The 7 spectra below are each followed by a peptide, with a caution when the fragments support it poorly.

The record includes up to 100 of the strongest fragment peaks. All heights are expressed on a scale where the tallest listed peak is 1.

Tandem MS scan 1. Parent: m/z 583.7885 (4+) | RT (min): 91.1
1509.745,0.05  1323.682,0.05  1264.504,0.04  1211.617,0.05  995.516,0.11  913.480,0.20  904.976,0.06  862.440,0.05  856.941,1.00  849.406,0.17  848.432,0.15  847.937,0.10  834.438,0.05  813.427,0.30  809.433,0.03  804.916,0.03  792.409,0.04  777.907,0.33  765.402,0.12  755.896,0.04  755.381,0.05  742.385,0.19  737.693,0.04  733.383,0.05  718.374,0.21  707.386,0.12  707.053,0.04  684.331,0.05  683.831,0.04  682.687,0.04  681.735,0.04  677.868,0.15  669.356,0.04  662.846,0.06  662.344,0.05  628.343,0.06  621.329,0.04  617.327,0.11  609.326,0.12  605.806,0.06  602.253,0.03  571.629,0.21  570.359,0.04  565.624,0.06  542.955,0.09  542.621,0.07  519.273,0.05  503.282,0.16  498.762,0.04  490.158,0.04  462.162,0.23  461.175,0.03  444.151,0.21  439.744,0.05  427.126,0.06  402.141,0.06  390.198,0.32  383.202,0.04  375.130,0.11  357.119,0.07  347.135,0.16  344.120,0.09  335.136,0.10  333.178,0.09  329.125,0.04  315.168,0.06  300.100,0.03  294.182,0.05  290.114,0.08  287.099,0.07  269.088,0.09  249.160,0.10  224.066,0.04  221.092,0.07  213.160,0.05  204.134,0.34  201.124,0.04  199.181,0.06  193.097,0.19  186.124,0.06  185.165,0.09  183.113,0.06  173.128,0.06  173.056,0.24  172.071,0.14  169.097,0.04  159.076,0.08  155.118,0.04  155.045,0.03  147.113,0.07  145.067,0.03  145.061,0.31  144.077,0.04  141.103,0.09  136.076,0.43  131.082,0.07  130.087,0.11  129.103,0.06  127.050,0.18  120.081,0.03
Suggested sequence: DGNGYISAAELRHVMTNLGE(+57.02)K
Chance of being right: 0.75
Alternative assignments: something unlisted (0.25)
Ions assigned: 147.11 -> y1 +K, 333.18 -> y2 +E(+57.02), 390.20 -> y3 +G, 503.28 -> y4 +L, 617.33 -> y5 +N, 718.37 -> y6 +T, 849.41 -> y7 +M, 621.33 -> y10++ +RHV, 677.87 -> y11++ +L, 742.39 -> y12++ +E, 777.91 -> y13++ +A, 813.43 -> y14++ +A, 542.62 -> y14+++, 856.94 -> y15++ +S, 571.63 -> y15+++, 913.48 -> y16++ +I, 609.33 -> y16+++, 682.69 -> y18+++ +GY, 173.06 -> b2 +DG, 287.10 -> b3 +N, 344.12 -> b4 +G, 129.10 -> y1-H2O, 130.09 -> y1-NH3, 315.17 -> y2-H2O, 669.36 -> y11-NH3++, 733.38 -> y12-H2O++, 804.92 -> y14-NH3++, 847.94 -> y15-H2O++, 848.43 -> y15-NH3++, 904.98 -> y16-NH3++, 155.05 -> b2-H2O, 269.09 -> b3-H2O, 490.16 -> b5-NH3, 602.25 -> b6-H2O, 683.83 -> b13-H2O++, 145.06 -> a2, 131.08 -> int(SA-CO), 144.08 -> int(GN-CO), 159.08 -> int(SA), 172.07 -> int(GN), 173.13 -> int(IS-CO), 183.11 -> int(IS-H2O), 193.10 -> int(GY-CO), 201.12 -> int(IS), 221.09 -> int(GY), 335.14 -> int(NGY), 136.08 -> immonium Y, 542.96 -> y14+++ M+1, 684.33 -> b13-H2O++ M+1

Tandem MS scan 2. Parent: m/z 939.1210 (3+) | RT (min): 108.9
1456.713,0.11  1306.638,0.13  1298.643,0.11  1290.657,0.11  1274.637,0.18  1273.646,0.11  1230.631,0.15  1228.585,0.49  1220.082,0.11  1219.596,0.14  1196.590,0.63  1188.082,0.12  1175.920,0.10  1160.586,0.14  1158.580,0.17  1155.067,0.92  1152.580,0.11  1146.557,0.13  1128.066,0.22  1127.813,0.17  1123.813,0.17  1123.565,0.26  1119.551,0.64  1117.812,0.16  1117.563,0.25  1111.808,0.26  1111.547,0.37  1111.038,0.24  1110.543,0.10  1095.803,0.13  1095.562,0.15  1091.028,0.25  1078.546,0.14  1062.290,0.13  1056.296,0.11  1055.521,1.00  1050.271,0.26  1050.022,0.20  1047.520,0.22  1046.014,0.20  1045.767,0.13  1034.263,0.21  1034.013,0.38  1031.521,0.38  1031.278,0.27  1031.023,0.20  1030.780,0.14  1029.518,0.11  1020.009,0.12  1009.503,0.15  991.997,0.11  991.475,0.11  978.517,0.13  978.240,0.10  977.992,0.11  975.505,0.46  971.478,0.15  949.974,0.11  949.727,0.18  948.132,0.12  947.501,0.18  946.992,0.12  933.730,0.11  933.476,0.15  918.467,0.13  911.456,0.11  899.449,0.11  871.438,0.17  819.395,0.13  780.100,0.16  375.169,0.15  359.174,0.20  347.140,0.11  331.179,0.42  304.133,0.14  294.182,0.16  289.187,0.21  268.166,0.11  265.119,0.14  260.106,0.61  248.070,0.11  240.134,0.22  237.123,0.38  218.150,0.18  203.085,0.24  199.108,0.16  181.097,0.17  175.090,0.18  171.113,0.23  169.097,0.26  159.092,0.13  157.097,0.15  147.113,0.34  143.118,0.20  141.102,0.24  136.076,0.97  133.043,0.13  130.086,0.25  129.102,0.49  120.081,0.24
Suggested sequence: MAGVM(+15.99)AQC(+57.02)GGLEC(+57.02)MLNRLAGIRDFK selected as M+1
Chance of being right: 0.90
Ions assigned: 147.11 -> y1 +K, 294.18 -> y2 +F, 946.99 -> y16++, 975.51 -> y17++ +G, 1055.52 -> y18++ +C(+57.02), 1119.55 -> y19++ +Q, 1155.07 -> y20++ +A, 1228.59 -> y21++ +M(+15.99), 1306.64 -> y23++ +GV, 203.09 -> b2 +MA, 260.11 -> b3 +G, 359.17 -> b4 +V, 129.10 -> y1-H2O, 130.09 -> y1-NH3, 1110.54 -> y19-H2O++, 1111.04 -> y19-NH3++, 1146.56 -> y20-NH3++, 1196.59 -> y21-CH4SO++, 1220.08 -> y21-NH3++, 1274.64 -> y23-CH4SO++, 175.09 -> a2, 331.18 -> a4, 304.13 -> int(GVM(+15.99)), 347.14 -> int(M(+15.99)AQ), 375.17 -> int(AGVM(+15.99)), 120.08 -> immonium F, 133.04 -> immonium C(cam), 947.50 -> y16++ M+1, 1111.55 -> y19-NH3++ M+1

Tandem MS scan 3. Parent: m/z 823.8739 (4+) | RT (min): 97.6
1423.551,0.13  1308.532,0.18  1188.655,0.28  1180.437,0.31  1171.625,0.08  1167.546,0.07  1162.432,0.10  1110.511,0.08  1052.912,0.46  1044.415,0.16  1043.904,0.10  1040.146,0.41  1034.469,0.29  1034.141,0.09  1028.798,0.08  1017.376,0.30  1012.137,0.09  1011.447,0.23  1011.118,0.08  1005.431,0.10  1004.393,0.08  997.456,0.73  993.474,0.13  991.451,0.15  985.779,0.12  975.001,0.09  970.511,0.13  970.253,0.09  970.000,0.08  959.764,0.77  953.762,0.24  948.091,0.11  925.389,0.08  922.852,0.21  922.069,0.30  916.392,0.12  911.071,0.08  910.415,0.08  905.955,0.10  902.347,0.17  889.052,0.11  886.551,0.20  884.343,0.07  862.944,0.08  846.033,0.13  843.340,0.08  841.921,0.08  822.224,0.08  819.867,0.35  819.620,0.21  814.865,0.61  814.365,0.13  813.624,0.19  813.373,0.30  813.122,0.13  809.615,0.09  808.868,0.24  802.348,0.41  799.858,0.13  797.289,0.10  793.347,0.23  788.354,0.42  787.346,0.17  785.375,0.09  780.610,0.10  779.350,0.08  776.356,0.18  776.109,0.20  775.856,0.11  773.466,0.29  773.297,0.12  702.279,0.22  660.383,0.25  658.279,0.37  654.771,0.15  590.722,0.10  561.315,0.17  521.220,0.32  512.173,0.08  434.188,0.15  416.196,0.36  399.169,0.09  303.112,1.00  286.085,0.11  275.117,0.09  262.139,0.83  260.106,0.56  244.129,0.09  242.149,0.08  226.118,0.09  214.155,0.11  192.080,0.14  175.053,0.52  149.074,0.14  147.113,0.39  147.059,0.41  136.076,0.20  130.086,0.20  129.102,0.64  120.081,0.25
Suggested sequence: (+43.01)-MQILVERFKPYC(+57.02)NFDKYDEDHSGDDK
Chance of being right: 0.85
Alternative assignments: something unlisted (0.15)
Precursor error: +1.9 ppm
Ions assigned: 147.11 -> y1 +K, 262.14 -> y2 +D, 434.19 -> y4 +GD, 521.22 -> y5 +S, 658.28 -> y6 +H, 902.35 -> y8 +ED, 1017.38 -> y9 +D, 1180.44 -> y10 +Y, 590.72 -> y10++, 1308.53 -> y11 +K, 654.77 -> y11++, 1423.55 -> y12 +D, 922.85 -> y15++ +C(+57.02)NF, 1004.39 -> y16++ +Y, 1052.91 -> y17++ +P, 702.28 -> y17+++, 846.03 -> y20+++ +RFK, 889.05 -> y21+++ +E, 922.07 -> y22+++ +V, 959.76 -> y23+++ +L, 997.46 -> y24+++ +I, 1040.15 -> y25+++ +Q, 175.05 -> b1 +(+43.01)-M, 303.11 -> b2 +Q, 416.20 -> b3 +I, 1188.66 -> b9, 953.76 -> b22+++, 1011.12 -> b24+++ +GD, 129.10 -> y1-H2O, 130.09 -> y1-NH3, 244.13 -> y2-H2O, 884.34 -> y8-H2O, 1162.43 -> y10-H2O, 1043.90 -> y17-H2O++, 286.09 -> b2-NH3, 399.17 -> b3-NH3, 1171.63 -> b9-NH3, 147.06 -> a1, 275.12 -> a2, 819.62 -> precursor-NH3++++, 214.16 -> int(QI-CO), 242.15 -> int(QI), 561.32 -> int(ERFK), 797.29 -> int(PYC(+57.02)NFD), 120.08 -> immonium F, 136.08 -> immonium Y, 819.87 -> precursor-NH3++++ M+1, 1011.45 -> b24+++ M+1, 1044.42 -> y17-H2O++ M+1

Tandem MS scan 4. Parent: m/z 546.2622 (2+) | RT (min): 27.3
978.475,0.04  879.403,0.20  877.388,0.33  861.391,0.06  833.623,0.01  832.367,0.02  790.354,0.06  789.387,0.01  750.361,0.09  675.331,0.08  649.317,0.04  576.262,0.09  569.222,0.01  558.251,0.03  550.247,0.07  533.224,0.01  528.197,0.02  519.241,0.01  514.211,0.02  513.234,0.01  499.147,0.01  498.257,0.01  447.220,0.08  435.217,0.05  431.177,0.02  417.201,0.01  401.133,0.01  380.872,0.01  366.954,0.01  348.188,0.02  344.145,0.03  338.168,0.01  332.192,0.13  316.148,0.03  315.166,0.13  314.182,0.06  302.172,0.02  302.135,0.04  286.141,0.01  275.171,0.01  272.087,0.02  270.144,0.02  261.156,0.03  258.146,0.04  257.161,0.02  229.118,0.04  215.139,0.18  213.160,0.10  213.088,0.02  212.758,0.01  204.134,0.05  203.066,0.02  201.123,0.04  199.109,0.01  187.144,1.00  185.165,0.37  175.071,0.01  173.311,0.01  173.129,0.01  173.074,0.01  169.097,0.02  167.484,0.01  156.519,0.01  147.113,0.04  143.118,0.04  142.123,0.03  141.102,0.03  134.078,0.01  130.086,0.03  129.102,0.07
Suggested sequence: TLSDVED(+57.02)QK
Chance of being right: 0.60
Alternative assignments: something unlisted (0.40)
Ions assigned: 147.11 -> y1 +K, 275.17 -> y2 +Q, 447.22 -> y3 +D(+57.02), 576.26 -> y4 +E, 675.33 -> y5 +V, 338.17 -> y5++, 790.35 -> y6 +D, 877.39 -> y7 +S, 215.14 -> b2 +TL, 302.17 -> b3 +S, 417.20 -> b4 +D, 129.10 -> y1-H2O, 130.09 -> y1-NH3, 257.16 -> y2-H2O, 258.15 -> y2-NH3, 558.25 -> y4-H2O, 498.26 -> b5-H2O, 187.14 -> a2, 173.13 -> int(LS-CO), 175.07 -> int(SD-CO), 201.12 -> int(LS), 203.07 -> int(SD), 229.12 -> int(VE), 302.14 -> int(SDV), 316.15 -> int(LSD), 344.15 -> int(DVE), 431.18 -> int(SDVE)

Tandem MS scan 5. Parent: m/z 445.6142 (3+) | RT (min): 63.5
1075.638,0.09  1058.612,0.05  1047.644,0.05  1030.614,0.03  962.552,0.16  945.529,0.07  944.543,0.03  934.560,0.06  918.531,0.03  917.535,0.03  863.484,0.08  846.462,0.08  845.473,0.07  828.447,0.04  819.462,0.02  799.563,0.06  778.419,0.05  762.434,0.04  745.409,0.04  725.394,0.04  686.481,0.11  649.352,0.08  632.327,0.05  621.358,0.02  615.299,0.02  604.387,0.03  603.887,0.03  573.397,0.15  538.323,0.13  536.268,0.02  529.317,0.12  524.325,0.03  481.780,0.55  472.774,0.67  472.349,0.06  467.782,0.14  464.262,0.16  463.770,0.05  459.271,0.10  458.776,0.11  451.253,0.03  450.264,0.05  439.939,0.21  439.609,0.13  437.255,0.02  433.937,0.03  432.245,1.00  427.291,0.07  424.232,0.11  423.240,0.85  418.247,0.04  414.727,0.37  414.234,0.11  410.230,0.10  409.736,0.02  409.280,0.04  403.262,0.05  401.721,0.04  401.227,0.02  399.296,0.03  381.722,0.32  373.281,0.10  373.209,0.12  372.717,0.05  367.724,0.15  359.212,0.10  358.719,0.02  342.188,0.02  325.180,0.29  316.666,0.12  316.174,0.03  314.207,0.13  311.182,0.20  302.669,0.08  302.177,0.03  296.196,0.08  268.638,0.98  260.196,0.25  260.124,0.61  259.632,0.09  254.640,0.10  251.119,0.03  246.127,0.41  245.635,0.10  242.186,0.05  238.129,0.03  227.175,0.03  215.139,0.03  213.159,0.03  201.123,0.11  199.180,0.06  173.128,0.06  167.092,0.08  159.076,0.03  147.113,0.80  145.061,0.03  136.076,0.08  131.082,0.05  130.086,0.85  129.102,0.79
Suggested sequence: QGRH(+57.02)LLTVLLK
Chance of being right: 0.90
Precursor error: +1.0 ppm
Ions assigned: 147.11 -> y1 +K, 260.20 -> y2 +L, 373.28 -> y3 +L, 472.35 -> y4 +V, 573.40 -> y5 +T, 686.48 -> y6 +L, 799.56 -> y7 +L, 603.89 -> y10++ +GRH(+57.02), 342.19 -> b3 +QGR, 536.27 -> b4 +H(+57.02), 268.64 -> b4++, 649.35 -> b5 +L, 325.18 -> b5++, 762.43 -> b6 +L, 381.72 -> b6++, 863.48 -> b7 +T, 432.25 -> b7++, 962.55 -> b8 +V, 481.78 -> b8++, 1075.64 -> b9 +L, 538.32 -> b9++, 129.10 -> y1-H2O, 130.09 -> y1-NH3, 242.19 -> y2-H2O, 259.63 -> b4-H2O++, 260.12 -> b4-NH3++, 632.33 -> b5-NH3, 316.17 -> b5-H2O++, 316.67 -> b5-NH3++, 745.41 -> b6-NH3, 372.72 -> b6-H2O++, 373.21 -> b6-NH3++, 845.47 -> b7-H2O, 846.46 -> b7-NH3, 423.24 -> b7-H2O++, 944.54 -> b8-H2O, 945.53 -> b8-NH3, 472.77 -> b8-H2O++, 1058.61 -> b9-NH3, 529.32 -> b9-H2O++, 621.36 -> a5, 934.56 -> a8, 1047.64 -> a9, 439.61 -> precursor-H2O+++, 439.94 -> precursor-NH3+++, 173.13 -> int(TV-CO), 199.18 -> int(LL-CO), 201.12 -> int(TV), 213.16 -> int(VL), 215.14 -> int(LT), 227.18 -> int(LL), 296.20 -> int(LTV-H2O), 314.21 -> int(LTV), 427.29 -> int(LLTV), 604.39 -> y10++ M+1

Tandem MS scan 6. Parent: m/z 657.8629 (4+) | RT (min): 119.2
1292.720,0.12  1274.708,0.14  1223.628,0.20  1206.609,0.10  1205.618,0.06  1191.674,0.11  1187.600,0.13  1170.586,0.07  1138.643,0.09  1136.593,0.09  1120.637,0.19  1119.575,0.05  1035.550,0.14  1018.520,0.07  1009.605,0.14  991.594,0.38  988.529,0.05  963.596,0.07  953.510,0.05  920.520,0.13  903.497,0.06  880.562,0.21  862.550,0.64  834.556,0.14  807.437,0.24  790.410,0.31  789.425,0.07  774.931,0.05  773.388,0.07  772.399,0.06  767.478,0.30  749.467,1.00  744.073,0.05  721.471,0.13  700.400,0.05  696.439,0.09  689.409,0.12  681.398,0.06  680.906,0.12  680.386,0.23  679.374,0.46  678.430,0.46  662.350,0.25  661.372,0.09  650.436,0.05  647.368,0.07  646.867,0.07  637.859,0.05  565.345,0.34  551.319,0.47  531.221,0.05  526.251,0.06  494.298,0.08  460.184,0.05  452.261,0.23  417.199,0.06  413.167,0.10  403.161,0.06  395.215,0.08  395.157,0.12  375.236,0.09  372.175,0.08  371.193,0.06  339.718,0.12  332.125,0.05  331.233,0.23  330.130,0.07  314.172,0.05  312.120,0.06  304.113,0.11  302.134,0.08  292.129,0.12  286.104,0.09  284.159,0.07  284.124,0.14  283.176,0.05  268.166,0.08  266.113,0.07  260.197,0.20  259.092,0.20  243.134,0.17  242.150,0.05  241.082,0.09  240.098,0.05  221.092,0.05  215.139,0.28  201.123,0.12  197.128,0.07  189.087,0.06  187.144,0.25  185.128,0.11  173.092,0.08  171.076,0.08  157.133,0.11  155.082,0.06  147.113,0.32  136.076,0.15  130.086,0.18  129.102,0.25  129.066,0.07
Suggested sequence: no peptide assigned

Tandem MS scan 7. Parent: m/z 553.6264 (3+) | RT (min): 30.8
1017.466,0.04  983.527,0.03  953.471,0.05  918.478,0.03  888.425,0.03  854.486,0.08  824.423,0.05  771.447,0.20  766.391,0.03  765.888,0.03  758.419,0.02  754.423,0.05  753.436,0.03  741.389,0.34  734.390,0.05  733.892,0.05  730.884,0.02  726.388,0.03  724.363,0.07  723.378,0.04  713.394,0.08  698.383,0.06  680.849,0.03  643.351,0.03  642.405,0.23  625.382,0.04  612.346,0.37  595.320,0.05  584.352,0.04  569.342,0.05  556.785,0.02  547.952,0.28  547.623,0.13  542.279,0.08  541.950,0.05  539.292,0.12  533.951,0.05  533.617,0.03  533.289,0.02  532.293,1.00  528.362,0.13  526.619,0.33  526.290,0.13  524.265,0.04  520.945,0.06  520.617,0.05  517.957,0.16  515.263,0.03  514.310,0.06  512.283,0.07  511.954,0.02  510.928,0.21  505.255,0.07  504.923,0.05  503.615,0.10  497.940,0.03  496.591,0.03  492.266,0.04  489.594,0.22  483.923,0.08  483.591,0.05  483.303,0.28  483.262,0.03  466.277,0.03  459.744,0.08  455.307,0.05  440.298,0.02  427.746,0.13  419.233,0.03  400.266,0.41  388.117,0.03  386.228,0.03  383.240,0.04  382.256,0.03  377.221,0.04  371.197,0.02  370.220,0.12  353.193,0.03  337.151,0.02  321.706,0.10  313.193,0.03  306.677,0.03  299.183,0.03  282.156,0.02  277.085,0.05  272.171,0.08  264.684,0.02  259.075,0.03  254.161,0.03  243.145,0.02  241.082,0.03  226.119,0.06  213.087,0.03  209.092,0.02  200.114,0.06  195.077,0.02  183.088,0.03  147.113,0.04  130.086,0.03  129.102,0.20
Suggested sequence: (+43.01)-RVALEEM(+15.99)ENKPRK
Chance of being right: 0.85
Alternative assignments: something unlisted (0.15)
Precursor error: +0.2 ppm
Ions assigned: 147.11 -> y1 +K, 400.27 -> y3 +PR, 528.36 -> y4 +K, 264.68 -> y4++, 642.41 -> y5 +N, 321.71 -> y5++, 771.45 -> y6 +E, 386.23 -> y6++, 918.48 -> y7 +M(+15.99), 459.74 -> y7++, 524.27 -> y8++ +E, 680.85 -> y11++ +ALE, 200.11 -> b1 +(+43.01)-R, 299.18 -> b2 +V, 370.22 -> b3 +A, 483.30 -> b4 +L, 612.35 -> b5 +E, 306.68 -> b5++, 741.39 -> b6 +E, 371.20 -> b6++, 888.43 -> b7 +M(+15.99), 1017.47 -> b8 +E, 129.10 -> y1-H2O, 130.09 -> y1-NH3, 382.26 -> y3-H2O, 383.24 -> y3-NH3, 625.38 -> y5-NH3, 313.19 -> y5-NH3++, 753.44 -> y6-H2O, 754.42 -> y6-NH3, 377.22 -> y6-H2O++, 854.49 -> y7-CH4SO, 427.75 -> y7-CH4SO++, 983.53 -> y8-CH4SO, 492.27 -> y8-CH4SO++, 515.26 -> y8-H2O++, 282.16 -> b2-NH3, 353.19 -> b3-NH3, 466.28 -> b4-NH3, 595.32 -> b5-NH3, 723.38 -> b6-H2O, 724.36 -> b6-NH3, 824.42 -> b7-CH4SO, 953.47 -> b8-CH4SO, 455.31 -> a4, 584.35 -> a5, 713.39 -> a6, 532.29 -> precursor-CH4SO+++, 547.62 -> precursor-H2O+++, 547.95 -> precursor-NH3+++, 243.15 -> int(NK), 254.16 -> int(PR), 259.08 -> int(EM(+15.99)-H2O), 277.09 -> int(EM(+15.99))

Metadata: Cleaved with trypsin. Instrument: Orbitrap Exploris 480; fragmentation: HCD.